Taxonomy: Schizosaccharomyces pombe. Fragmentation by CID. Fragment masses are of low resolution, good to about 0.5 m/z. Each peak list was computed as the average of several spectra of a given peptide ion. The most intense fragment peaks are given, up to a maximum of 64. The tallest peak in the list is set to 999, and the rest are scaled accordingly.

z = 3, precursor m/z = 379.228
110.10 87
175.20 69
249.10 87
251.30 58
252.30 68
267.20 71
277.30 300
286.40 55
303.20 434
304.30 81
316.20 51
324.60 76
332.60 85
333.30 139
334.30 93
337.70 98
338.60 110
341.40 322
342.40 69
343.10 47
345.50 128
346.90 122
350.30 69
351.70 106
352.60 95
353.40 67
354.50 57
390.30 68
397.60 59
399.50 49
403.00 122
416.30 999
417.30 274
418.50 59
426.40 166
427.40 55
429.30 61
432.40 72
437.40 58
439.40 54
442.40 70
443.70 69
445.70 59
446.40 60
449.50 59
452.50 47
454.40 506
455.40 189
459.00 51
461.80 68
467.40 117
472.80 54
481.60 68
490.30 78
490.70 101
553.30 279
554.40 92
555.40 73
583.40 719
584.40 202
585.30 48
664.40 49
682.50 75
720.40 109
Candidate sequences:
* RALIEHIQR: 99%
Modified residues: none | Calculated mass: 1134.6622 Da | Cleavages seen: 6 of 8 | Order not fixed by the main ion series: A2-I4
Fragment ions: 416.30 [y3], 583.40 [b5], 454.40 [b4], 303.20 [y2], 341.40 [b3 or y5++], 277.30 [y4++], 553.30 [y4], 584.40 [b5 13C], 455.40 [b4 13C], 720.40 [b6], 351.70 [b6-H2O++], 490.70 [y8++], 554.40 [y4 13C], 110.10 [immonium H], 682.50 [y5], 175.20 [y1], 664.40 [y5-H2O]